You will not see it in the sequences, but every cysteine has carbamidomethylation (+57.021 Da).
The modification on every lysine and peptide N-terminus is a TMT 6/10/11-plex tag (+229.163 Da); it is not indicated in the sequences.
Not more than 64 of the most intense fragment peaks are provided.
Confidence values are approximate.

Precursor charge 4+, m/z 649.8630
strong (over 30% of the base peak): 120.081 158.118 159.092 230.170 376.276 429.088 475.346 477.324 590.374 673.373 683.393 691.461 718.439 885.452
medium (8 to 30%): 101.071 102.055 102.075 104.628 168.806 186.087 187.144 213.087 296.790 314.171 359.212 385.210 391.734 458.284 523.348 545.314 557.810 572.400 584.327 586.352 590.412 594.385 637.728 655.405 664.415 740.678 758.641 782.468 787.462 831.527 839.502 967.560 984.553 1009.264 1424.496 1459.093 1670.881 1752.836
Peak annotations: {"376.276": "y_1 +K", "477.324": "y_2 +T", "590.412": "y_3 +L", "691.461": "y_4 +T", "664.415": "y_10^2", "359.212": "b_1 +E", "458.284": "b_2 +V", "545.314": "b_3 +S", "673.373": "b_4 +Q", "885.452": "b_6 +PD", "572.400": "y_3-H2O", "655.405": "y_10-H2O^2", "101.071": "Imm-Q", "102.055": "Imm-E", "159.092": "Imm-W", "230.170": "cleaved tag"}
First choice: EVSQPDWTPPPEVTLTLTK
Match confidence: 0.99
Modifications: only the fixed ones; Share of listed intensity explained: 40%; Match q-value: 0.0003; Organism: Rattus norvegicus; Observed mass: 2595.423 Da

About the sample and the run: This sample is of Rattus norvegicus origin. The protein sample was treated with trypsin for digestion. Spectra from LTQ Orbitrap Elite.